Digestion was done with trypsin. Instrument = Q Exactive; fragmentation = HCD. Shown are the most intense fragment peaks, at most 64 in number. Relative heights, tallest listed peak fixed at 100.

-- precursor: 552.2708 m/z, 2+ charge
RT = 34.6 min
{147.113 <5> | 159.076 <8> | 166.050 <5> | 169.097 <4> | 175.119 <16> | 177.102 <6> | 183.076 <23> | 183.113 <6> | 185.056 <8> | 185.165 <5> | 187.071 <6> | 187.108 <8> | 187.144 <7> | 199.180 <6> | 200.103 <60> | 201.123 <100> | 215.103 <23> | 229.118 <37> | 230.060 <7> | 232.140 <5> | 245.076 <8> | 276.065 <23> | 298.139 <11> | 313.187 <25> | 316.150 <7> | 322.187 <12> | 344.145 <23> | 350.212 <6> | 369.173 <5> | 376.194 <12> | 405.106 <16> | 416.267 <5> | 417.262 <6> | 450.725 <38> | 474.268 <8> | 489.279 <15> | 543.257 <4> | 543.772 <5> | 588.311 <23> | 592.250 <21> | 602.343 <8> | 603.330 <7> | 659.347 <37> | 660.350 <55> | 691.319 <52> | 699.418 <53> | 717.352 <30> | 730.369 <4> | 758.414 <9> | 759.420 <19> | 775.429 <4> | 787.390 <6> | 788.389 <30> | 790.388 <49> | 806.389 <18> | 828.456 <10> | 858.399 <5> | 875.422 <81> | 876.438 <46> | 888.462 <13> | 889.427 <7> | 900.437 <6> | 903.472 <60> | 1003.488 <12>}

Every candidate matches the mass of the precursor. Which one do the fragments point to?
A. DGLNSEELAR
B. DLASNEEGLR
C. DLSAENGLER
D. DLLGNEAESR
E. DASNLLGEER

C fits best.

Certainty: 0.99
What each peak is: y1 +R 175.119; y4 +GLE 474.268; y5 +N 588.311; y6 +E 717.352; y7 +A 788.389; y8 +S 875.422; b2 +DL 229.118; b3 +S 316.150; y8-NH3 858.399; b3-H2O 298.139; b4-H2O 369.173; a2 201.123
Further peaks fit a co-eluting peptide: C(cam)DEPILSNR/2 at m/z 552.26, with b2 276.065; y3 376.194; b3 405.106; y4 489.279; y6 699.418; y7 828.456